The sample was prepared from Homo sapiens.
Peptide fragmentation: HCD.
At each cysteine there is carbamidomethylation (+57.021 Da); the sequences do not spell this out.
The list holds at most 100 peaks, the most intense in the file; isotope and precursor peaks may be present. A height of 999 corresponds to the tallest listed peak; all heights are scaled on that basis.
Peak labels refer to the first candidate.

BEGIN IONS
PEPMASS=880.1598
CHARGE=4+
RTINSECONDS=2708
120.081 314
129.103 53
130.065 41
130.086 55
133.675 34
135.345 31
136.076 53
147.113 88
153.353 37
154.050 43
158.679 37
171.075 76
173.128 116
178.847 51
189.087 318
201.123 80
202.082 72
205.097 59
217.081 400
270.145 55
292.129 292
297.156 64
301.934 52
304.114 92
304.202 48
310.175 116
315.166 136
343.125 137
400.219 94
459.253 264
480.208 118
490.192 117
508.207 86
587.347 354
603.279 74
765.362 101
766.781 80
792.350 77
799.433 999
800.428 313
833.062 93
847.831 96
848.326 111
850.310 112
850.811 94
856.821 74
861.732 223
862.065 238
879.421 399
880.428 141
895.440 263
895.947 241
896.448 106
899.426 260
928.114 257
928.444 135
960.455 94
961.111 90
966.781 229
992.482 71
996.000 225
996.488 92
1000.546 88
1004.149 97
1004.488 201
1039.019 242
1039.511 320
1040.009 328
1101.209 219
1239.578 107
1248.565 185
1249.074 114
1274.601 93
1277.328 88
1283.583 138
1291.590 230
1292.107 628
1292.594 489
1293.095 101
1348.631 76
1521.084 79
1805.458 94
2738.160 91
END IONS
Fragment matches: 147.113 is y1, 459.253 is y5, 587.347 is y6, 799.433 is y8, 400.219 is y8^2, 895.440 is y17^2, 1039.019 is y20^2, 1291.590 is y25^2, 928.114 is y27^3, 1004.149 is y29^3, 217.081 is b2, 304.114 is b3, 508.207 is b5, 129.103 is y1-18, 130.086 is y1-17, 1239.578 is y24-17^2, 343.125 is b4-18, 490.192 is b5-18, 603.279 is b6-18, 189.087 is a2, 480.208 is a5, 173.128 is internal SL-28, 201.123 is internal SL, 202.082 is internal SN, 205.097 is internal GF, 292.129 is internal SGF, 120.081 is imm. F, 895.947 is y17^2 iso1, 896.448 is y17^2 iso2, 928.444 is y27^3 iso1, 1004.488 is y29^3 iso1, 1039.511 is y20^2 iso1, 1040.009 is y20^2 iso2
Match: SESGFLN[+0.9840]SLSSDDTSSLSSNHDHLTVPDKPAGSK (likely, 70%); or SESGFLNSLSSDDTSSLSSN[+0.9840]HDHLTVPDKPAGSK (unlikely, 15%)